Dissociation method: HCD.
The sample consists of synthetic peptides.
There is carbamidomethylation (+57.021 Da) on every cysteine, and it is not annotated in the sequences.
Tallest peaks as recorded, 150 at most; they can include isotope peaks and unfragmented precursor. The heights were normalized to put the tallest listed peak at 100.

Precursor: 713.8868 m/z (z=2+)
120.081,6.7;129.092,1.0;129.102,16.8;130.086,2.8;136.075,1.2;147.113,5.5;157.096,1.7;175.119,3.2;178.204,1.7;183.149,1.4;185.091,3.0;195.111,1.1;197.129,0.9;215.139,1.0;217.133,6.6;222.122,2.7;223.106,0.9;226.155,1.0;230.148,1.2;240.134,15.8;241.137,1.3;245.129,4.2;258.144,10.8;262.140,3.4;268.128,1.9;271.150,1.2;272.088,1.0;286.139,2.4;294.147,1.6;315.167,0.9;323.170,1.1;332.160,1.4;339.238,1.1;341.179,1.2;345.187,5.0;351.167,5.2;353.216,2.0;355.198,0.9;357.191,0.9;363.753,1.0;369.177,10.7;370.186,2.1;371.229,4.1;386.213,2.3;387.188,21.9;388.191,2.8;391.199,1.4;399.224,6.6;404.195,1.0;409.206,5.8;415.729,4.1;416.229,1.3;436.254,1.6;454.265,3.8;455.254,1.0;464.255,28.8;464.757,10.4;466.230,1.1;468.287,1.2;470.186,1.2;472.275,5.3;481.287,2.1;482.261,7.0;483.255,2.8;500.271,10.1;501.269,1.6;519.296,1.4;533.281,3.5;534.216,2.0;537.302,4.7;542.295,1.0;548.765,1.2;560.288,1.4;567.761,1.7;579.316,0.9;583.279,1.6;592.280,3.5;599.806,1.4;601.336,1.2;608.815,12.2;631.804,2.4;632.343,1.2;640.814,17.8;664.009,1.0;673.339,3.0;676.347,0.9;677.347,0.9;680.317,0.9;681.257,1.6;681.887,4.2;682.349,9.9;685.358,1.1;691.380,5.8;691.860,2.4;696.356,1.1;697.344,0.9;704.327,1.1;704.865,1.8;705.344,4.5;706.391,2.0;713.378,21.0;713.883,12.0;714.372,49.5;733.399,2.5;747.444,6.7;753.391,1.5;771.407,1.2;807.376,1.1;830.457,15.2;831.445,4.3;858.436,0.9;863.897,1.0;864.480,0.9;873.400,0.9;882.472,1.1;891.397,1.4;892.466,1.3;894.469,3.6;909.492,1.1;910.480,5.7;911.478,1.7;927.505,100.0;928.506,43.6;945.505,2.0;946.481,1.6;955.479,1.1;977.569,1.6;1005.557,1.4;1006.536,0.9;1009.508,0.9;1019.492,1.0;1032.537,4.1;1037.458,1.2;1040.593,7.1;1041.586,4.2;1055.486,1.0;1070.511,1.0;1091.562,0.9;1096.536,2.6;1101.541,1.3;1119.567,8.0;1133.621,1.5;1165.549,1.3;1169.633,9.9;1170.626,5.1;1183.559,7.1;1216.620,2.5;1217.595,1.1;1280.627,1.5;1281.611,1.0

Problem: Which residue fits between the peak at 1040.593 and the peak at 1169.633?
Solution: Difference 129.040, in line with glutamate (E) (residue mass 129.043).

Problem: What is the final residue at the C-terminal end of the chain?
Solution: Arginine (R).

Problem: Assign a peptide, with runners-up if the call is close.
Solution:
- EKEIPPTVFPNR: high, 99%

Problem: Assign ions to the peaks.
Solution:
| m/z | ion |
|---|---|
| 175.119 | y1 |
| 386.213 | y3 |
| 533.281 | y4 |
| 632.343 | y5 |
| 733.399 | y6 |
| 830.457 | y7 |
| 415.729 | y7++ |
| 927.505 | y8 |
| 464.255 | y8++ |
| 1040.593 | y9 |
| 1169.633 | y10 |
| 258.144 | b2 |
| 387.188 | b3 |
| 500.271 | b4 |
| 271.150 | y2-H2O |
| 909.492 | y8-H2O |
| 910.480 | y8-NH3 |
| 455.254 | y8-H2O++ |
| 240.134 | b2-H2O |
| 369.177 | b3-H2O |
| 482.261 | b4-H2O |
| 579.316 | b5-H2O |
| 230.148 | a2 |
| 472.275 | a4 |
| 713.883 | precursor++ |
| 195.111 | int(PP) |
| 217.133 | int(FP-CO) |
| 245.129 | int(FP) |
| 353.216 | int(KEI-H2O) |
| 371.229 | int(KEI) |
| 542.295 | int(PPTVF) |
| 120.081 | immonium F |
| 241.137 | b2-H2O iso1 |
| 388.191 | b3 iso1 |
| 416.229 | y7++ iso1 |
| 464.757 | y8++ iso1 |
| 501.269 | b4 iso1 |
| 911.478 | y8-NH3 iso1 |
| 928.506 | y8 iso1 |
| 1170.626 | y10 iso1 |

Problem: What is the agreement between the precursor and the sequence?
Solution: Compared with the calculated m/z (713.8881), the error amounts to -1.8 ppm.

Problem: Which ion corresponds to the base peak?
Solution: m/z 927.505 is assigned as y8, that is, the last 8 residues (PPTVFPNR), charge 1+.

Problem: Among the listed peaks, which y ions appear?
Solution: y1, y3, y4, y5, y6, y7, y8, y9 and y10.